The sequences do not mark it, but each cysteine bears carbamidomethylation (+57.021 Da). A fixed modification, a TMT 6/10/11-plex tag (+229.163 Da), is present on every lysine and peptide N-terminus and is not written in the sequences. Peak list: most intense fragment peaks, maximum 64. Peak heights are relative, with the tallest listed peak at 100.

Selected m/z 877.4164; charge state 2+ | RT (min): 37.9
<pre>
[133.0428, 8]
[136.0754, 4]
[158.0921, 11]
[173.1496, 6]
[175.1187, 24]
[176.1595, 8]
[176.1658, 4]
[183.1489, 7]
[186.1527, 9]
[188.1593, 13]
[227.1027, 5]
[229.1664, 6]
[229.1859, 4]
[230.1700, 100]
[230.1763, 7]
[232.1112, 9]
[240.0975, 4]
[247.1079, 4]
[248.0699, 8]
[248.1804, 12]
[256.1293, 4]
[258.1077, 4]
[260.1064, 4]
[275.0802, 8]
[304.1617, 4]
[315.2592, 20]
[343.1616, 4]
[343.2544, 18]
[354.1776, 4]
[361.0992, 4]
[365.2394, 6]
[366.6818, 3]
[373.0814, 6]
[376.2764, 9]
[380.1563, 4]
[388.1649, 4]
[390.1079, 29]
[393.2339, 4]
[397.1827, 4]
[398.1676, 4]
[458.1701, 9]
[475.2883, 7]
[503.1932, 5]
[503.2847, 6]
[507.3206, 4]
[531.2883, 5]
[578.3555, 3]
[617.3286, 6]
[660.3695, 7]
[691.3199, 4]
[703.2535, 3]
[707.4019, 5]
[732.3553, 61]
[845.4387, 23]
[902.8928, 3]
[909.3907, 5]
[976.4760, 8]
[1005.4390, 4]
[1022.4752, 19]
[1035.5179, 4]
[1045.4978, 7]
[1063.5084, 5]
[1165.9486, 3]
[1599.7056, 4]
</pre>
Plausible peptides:
1. LCNDLMSCVQER	very strong
Chemical formula: C67[13C]4H121N20[15N]O24S3; Calculated mass: 1752.8160 Da; Error: +1.3 ppm; Share of listed intensity explained: 63%; Bond coverage: 10 of 11; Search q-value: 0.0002; Protein: Protein kinase C and casein kinase substrate in neurons protein 1 (Pacsin1, Q9Z0W5); Position in protein: 35-46; Organism: Rattus norvegicus; Measured neutral mass: 1752.818 Da; Order not shown by the fragments: V9-Q10
Fragment assignments: 175.1187 -> y1 +R | 304.1617 -> y2 +E | 531.2883 -> y4 +VQ | 691.3199 -> y5 +C | 909.3907 -> y7 +MS | 1022.4752 -> y8 +L | 343.2544 -> b1 +L | 503.2847 -> b2 +C | 617.3286 -> b3 +N | 732.3553 -> b4 +D | 845.4387 -> b5 +L | 976.4760 -> b6 +M | 1063.5084 -> b7 +S | 158.0921 -> y1-NH3 | 1045.4978 -> b7-H2O | 315.2592 -> a1 | 475.2883 -> a2 | 1035.5179 -> a7 | 343.1616 -> internal-NDL | 388.1649 -> internal-CVQ | 390.1079 -> internal-CND | 503.1932 -> internal-CNDL | 133.0428 -> immonium C(cam) | 230.1700 -> whole tag

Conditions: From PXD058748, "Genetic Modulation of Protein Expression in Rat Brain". Sample source (organism): Rattus norvegicus. Sample conditions: material: whole brain. The peptides result from digestion with trypsin. Data were collected with HCD fragmentation on Orbitrap Fusion.